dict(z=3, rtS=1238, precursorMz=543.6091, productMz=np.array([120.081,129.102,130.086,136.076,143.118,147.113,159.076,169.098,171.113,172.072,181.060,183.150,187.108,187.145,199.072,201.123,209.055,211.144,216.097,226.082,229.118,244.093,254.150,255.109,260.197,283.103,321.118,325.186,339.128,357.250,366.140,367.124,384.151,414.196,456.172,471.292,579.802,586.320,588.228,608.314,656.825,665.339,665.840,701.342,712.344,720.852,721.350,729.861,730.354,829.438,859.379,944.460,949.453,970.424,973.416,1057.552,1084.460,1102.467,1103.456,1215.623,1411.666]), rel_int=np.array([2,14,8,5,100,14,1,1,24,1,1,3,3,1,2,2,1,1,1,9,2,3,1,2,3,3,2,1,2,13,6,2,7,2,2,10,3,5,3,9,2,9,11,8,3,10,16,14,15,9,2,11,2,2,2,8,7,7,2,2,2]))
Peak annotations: 129.102 [y1-H2O], 130.086 [y1-NH3], 143.118 [a2], 147.113 [y1], 159.076 [int. GT], 171.113 [b2], 172.072 [int. NG], 183.150 [int. PL-CO], 201.123 [int. VE-CO], 211.144 [int. PL], 216.097 [int. EN-CO], 226.082 [int. EN-H2O], 229.118 [int. VE], 244.093 [int. EN], 260.197 [y2], 325.186 [int. NPL], 357.250 [y3], 414.196 [b4], 471.292 [y4], 579.802 [y10^2+], 586.320 [y5], 608.314 [y11^2+], 656.825 [y12-NH3^2+], 665.339 [y12^2+], 665.840 [y12^2+ iso1], 701.342 [y6], 720.852 [y13-H2O^2+], 721.350 [y13-NH3^2+], 729.861 [y13^2+], 829.438 [y7], 944.460 [y8], 1057.552 [y9], 1215.623 [y11]
Proposed sequence: AVENGTLDKDDNPLK
Assignment confidence: 0.99
Cleavages seen: 13 of 14
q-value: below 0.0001
Observed mass: 1627.805 Da

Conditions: Digestion: trypsin. Recorded on Q Exactive.